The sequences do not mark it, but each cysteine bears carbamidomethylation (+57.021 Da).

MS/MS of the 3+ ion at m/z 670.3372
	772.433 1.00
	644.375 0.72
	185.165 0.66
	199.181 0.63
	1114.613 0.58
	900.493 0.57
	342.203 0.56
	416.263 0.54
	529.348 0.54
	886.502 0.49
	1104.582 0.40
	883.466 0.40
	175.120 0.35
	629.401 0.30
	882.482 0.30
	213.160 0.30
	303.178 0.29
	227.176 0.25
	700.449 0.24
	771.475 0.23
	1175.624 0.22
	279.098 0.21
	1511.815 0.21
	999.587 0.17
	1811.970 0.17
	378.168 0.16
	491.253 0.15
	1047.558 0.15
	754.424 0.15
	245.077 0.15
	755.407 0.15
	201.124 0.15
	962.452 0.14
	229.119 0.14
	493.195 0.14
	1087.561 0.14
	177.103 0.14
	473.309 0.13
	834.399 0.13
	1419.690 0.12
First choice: LVYDVDEAGFQQDILQR (confidence 99%)
Mods: none | Elemental formula: C89H137N23O30 | Calculated monoisotopic mass: 2007.9902 Da | Intensity explained: 79% | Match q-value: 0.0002 | Protein's organism: Streptomyces rimosus | Observed mass: 2007.990 Da
Fragment annotation: y(6)+ at 772.43, y(5)+ at 644.38, a(2)+ at 185.17, int(IL-CO) at 199.18, y(7)+ at 900.49, int(DIL) at 342.20, y(3)+ at 416.26, y(4)+ at 529.35, y(9)+ at 1104.58, y(7)-NH3+ at 883.47, y(1)+ at 175.12, y(7)-H2O+ at 882.48, b(2)+ at 213.16, y(2)+ at 303.18, int(IL) at 227.18, y(10)+ at 1175.62, int(YD) at 279.10, int(VYD) at 378.17, b(4)+ at 491.25, y(8)+ at 1047.56, y(6)-H2O+ at 754.42, int(DE) at 245.08, y(6)-NH3+ at 755.41, int(DI-CO) at 201.12, b(9)+ at 962.45, int(DI) at 229.12, int(YDVD) at 493.20, y(9)-NH3+ at 1087.56, b(7)+ at 834.40, y(12)+ at 1419.69

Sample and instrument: The specimen is from Streptomyces rimosus subsp. rimosus. Recorded for this sample: material: cells. Proteins were cut into peptides with trypsin. Tandem mass spectra were obtained on Q Exactive HF. Charge deconvolution was applied to those fragments whose charge was readable.